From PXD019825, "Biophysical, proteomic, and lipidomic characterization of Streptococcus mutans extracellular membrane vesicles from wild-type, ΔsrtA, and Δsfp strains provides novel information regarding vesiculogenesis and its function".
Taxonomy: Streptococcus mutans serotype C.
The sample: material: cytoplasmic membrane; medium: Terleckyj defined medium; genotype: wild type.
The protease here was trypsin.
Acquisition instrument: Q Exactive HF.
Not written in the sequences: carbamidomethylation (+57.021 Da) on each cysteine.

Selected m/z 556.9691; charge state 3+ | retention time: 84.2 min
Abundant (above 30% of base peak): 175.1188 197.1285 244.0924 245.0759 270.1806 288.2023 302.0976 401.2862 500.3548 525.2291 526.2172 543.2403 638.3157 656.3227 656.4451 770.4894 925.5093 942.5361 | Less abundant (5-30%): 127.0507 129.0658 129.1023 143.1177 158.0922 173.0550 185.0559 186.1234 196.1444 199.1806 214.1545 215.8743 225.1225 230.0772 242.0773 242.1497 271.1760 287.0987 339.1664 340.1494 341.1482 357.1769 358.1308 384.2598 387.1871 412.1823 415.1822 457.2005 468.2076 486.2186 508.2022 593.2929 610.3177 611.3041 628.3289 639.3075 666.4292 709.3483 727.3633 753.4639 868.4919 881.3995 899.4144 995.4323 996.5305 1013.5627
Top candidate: QLDEGIAGDNVGVLLR, 0.99
Modifications: none
Calculated monoisotopic mass: 1667.8842 Da
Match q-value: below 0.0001
Organism: Streptococcus mutans
Precursor neutral mass: 1667.885 Da
Order not fixed by the main ion series: Q1-L2, G8-D9, V11-G12
Fragment ions: 129.0658 AG internal | 158.0922 y1-NH3 | 173.0550 GD internal | 175.1188 y1 | 214.1545 a2 | 225.1225 b2-NH3 | 230.0772 DN internal | 242.1497 b2 | 244.0924 AGD internal | 245.0759 DE internal | 270.1806 GVL internal | 271.1760 y2-NH3 | 287.0987 GDN internal | 288.2023 y2 | 302.0976 DEG internal | 339.1664 b3-H2O | 340.1494 b3-NH3 | 357.1769 b3 | 384.2598 y3-NH3 | 401.2862 y3 | 415.1822 LDEG internal | 468.2076 b4-H2O | 486.2186 b4 | 500.3548 y4 | 525.2291 b5-H2O | 526.2172 b5-NH3 | 543.2403 b5 | 628.3289 a6 | 638.3157 b6-H2O | 656.3227 b6 | 656.4451 y6 | 709.3483 b7-H2O | 727.3633 b7 | 753.4639 y7-NH3 | 770.4894 y7 | 868.4919 y8-NH3 | 881.3995 b9-H2O | 899.4144 b9 | 925.5093 y9-NH3 | 942.5361 y9